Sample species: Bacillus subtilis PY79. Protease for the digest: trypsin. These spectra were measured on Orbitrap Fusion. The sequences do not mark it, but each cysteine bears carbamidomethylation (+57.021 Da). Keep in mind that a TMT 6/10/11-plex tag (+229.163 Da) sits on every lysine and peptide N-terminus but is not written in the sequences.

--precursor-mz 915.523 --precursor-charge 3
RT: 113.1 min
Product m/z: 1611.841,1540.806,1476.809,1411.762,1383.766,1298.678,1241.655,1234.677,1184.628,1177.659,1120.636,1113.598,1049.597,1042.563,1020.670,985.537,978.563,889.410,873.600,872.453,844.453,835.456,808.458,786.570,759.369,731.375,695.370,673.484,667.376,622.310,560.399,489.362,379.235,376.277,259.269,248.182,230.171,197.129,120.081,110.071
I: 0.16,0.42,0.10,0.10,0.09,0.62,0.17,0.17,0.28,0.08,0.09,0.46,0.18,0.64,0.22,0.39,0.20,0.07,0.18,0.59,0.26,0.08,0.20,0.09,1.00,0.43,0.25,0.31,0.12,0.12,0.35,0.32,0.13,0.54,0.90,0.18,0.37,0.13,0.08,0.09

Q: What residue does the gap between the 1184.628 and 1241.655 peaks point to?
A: The gap equals 57.027 and corresponds to glycine (G), which has a residue mass of 57.021.

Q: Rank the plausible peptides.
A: SM[+15.9949]TGHLLGAAGGIEAIFSILAIK (90%)

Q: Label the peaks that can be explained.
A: b5 759.37; b8 1042.56; b12 1298.68; b6 872.45; y1 376.28; b9 1113.60; a5 731.38; b14 1540.81; b7 985.54; tag ion 230.17; y3 560.40; y2 489.36; y4 673.48; b10 1184.63; a6 844.45; b5-64 695.37; y7 1020.67; b8-64 978.56; b6-64 808.46; y6 873.60; b9-64 1049.60; b11 1241.66; b12-64 1234.68; b15 1611.84; b4 622.31; b13 1411.76; b14-64 1476.81; a13 1383.77; imm. H 110.07; y5 786.57; b10-64 1120.64; imm. F 120.08; b11-64 1177.66

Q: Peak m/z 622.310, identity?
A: For m/z 622.310, the assignment is b4: the first 4 residues (SMTG), charge 1+.